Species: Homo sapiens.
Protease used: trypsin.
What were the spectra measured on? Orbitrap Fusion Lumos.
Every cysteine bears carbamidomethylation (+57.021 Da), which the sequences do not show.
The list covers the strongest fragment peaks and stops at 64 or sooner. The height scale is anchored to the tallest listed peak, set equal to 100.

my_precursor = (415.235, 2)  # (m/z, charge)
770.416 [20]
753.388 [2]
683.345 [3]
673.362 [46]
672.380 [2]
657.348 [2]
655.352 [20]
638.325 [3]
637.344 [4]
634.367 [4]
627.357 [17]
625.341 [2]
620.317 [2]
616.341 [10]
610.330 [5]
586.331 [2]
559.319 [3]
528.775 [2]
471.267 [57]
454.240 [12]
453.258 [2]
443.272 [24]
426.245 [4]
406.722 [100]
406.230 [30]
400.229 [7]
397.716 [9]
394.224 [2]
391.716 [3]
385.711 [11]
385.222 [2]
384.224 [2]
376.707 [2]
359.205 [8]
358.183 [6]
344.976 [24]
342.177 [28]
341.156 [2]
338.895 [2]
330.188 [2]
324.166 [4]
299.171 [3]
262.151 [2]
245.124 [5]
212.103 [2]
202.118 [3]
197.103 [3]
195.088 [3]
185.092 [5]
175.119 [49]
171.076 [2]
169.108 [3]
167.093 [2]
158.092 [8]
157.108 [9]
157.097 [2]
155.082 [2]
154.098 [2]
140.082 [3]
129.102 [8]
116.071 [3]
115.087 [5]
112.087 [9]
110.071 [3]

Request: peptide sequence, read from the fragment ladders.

The precursor ion at m/z 415.235 carries charge 2+, so its neutral mass is 828.455 Da.

Reading from the C-terminal end, the y series starts at water plus a proton (19.018):
y1 175.119: +156.101 = R
y2 262.151: +87.032 = S
y3 359.205: +97.054 = P
y5 559.319: +200.114 = a gap, perhaps L/I + S, or T + V
y6 616.341: +57.022 = G
y7 673.362: +57.021 = G
Subtracting the last y ion from MH+: 156.10 = R

From a start of one proton (1.007), the b ions read from the N-terminal end:
b? 358.183: +357.176 = a gap that this step does not resolve
b? 471.267: +113.084 = L/I
b? 655.352: +184.085 = a gap, perhaps P + S
The last b ion falls 156.10 short of MH+ minus water, which corresponds to R

Between the cleavages of b 358.183 and y 559.319, by the precursor mass: 87.03 = S

The match is the peptide RGGSLPSR. Its calculated mass is 828.457 Da. Caveat: nothing in these steps tells L from I.

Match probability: 0.99
Labelled peaks: 112.087 (immonium R-NH3), 157.097 (internal PS-CO), 157.108 (y1-H2O), 158.092 (y1-NH3), 175.119 (y1), 185.092 (internal PS), 197.103 (b2-NH3), 245.124 (y2-NH3), 262.151 (y2), 330.188 (a4), 341.156 (b4-NH3), 342.177 (y3-NH3), 358.183 (b4), 359.205 (y3), 406.230 (parent-H2O++), 406.722 (parent-NH3++), 443.272 (a5), 453.258 (b5-H2O), 454.240 (b5-NH3), 471.267 (b5), 559.319 (y5), 616.341 (y6), 627.357 (a7), 637.344 (b7-H2O), 638.325 (b7-NH3), 655.352 (b7), 673.362 (y7)